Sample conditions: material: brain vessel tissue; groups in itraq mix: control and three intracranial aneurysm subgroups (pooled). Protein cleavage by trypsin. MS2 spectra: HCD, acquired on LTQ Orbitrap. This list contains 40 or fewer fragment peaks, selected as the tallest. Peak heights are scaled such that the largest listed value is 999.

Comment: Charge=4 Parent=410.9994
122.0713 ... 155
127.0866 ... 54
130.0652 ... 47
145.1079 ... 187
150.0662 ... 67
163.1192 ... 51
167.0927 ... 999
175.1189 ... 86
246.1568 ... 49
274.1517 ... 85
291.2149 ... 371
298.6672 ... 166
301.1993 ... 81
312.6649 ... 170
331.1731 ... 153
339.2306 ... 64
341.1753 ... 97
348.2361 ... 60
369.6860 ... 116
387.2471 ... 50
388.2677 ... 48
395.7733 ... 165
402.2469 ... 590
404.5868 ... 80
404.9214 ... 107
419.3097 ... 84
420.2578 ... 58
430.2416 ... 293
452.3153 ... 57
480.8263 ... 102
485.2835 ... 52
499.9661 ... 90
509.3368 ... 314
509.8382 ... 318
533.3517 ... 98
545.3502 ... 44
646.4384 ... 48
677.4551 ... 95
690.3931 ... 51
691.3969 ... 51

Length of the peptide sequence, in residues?
Residues: 11.

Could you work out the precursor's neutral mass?
The calculation (m/z − 1.00728) × 4 returns 1639.968 Da.

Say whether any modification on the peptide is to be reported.
Yes, the peptide is modified: an iTRAQ 4-plex tag on the N-terminus, carbamidomethylation on H4, an iTRAQ 4-plex tag on K10 and an iTRAQ 4-plex tag on K11.

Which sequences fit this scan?
- [+144.1021]-EGVH[+57.0215]GGLINK[+144.1021]K[+144.1021]	good

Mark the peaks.
402.25 is a3, 291.21 is y1, 509.84 is y7^2+i, 509.34 is y7^2, 430.24 is b3, 145.11 is whole tag, 312.66 is b4^2, 395.77 is y4^2, 331.17 is b2, 369.69 is b6^2, 404.92 is y8^3+i, 480.83 is y6^2, 341.18 is b5^2, 677.46 is y3, 274.15 is b1, 404.59 is y8^3, 339.23 is y3^2, 452.32 is y5^2, 387.25 is int. NK[+144.1021], 246.16 is a1

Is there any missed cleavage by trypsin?
The enzyme failed to cut after K10, giving a count of 1.

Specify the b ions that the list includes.
b1, b2, b3, b4, b5 and b6.

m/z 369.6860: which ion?
The ion b6^2 gives the peak at m/z 369.6860; it corresponds to the first 6 residues (EGVHGG), charge 2+.